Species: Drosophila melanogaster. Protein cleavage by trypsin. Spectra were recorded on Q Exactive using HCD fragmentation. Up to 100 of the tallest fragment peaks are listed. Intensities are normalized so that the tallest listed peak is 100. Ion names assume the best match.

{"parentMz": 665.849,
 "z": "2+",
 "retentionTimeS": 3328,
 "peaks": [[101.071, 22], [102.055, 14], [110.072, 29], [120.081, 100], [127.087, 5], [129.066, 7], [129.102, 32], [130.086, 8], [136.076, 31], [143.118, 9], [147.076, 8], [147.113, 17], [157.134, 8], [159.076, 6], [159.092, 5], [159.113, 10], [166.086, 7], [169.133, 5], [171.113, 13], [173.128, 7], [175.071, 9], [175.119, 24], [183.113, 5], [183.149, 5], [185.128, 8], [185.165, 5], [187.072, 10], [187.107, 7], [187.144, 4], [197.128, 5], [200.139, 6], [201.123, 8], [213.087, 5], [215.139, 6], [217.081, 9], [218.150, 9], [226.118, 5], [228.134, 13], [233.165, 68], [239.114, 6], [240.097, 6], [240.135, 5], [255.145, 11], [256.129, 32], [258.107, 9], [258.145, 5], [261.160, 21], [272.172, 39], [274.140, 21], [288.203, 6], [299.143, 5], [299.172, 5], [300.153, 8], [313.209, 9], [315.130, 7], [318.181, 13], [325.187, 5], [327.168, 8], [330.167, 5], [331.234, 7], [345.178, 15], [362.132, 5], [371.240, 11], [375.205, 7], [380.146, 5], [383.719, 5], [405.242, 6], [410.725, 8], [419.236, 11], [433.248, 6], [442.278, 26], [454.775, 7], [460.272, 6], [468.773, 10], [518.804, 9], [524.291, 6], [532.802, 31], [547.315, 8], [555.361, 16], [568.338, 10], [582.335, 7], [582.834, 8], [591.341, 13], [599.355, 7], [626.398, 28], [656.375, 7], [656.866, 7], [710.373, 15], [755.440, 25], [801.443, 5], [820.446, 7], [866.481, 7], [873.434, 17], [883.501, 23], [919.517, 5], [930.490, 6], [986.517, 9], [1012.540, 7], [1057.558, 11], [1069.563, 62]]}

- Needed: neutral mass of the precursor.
  1329.683 Da, calculated as (m/z − 1.00728) × 2.

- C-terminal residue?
  Lysine (K)

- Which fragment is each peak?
  129.102 is y1-H2O; 256.129 is b3-H2O; 136.076 is Imm-Y; 274.140 is b3; 147.113 is y1; 873.434 is y7; 345.178 is b4; 710.373 is y6; 102.055 is Imm-E; 1057.558 is y9; 175.071 is b2; 986.517 is y8; 218.150 is y2; 130.086 is y1-NH3; 201.123 is y2-NH3; 327.168 is b4-H2O; 547.315 is y5; 147.076 is a2; 331.234 is y3; 200.139 is y2-H2O; 460.272 is y4

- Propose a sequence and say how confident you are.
  SSVALYYSEIAK (0.99)

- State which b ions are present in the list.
  b2, b3 and b4.